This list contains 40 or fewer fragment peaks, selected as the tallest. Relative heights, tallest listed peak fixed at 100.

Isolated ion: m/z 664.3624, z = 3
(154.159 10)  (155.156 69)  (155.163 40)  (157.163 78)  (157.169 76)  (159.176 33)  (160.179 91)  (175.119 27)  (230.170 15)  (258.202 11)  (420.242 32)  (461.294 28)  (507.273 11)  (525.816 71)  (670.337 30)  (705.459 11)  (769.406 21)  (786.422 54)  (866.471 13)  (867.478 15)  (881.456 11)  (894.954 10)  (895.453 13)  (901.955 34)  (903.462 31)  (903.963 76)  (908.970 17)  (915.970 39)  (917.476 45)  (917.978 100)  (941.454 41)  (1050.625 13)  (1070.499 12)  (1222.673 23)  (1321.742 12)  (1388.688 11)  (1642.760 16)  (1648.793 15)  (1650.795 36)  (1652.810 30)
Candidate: [+304.2071]-DSYVGDEARSK[+304.2071]R
Estimated confidence: probable
Lower-ranked matches: none
Formula: C72[13C]14H141N21[15N]4O28
Theoretical neutral mass: 1990.0729 Da
Backbone bonds with an ion: 7 of 11
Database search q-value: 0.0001
Observed mass: 1990.065 Da
Order taken from the database: G5-D6, A8-K11
Peak labels:
- y1, 175.119
- b1, 420.242
- y5++, 461.294
- b2, 507.273
- y6++, 525.816
- b3, 670.337
- b4, 769.406
- y11++, 786.422
- b11++, 908.970
- b6, 941.454
- y6, 1050.625
- b7, 1070.499
- y8, 1222.673
- y9, 1321.742

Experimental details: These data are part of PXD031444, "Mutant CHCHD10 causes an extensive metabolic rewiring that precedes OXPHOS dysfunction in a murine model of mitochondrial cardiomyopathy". Taxonomy: Mus musculus. Experimental condition: material: heart. Peptides were generated by digestion with trypsin. The measurements used Orbitrap Fusion Lumos as the mass spectrometer and HCD for fragmentation.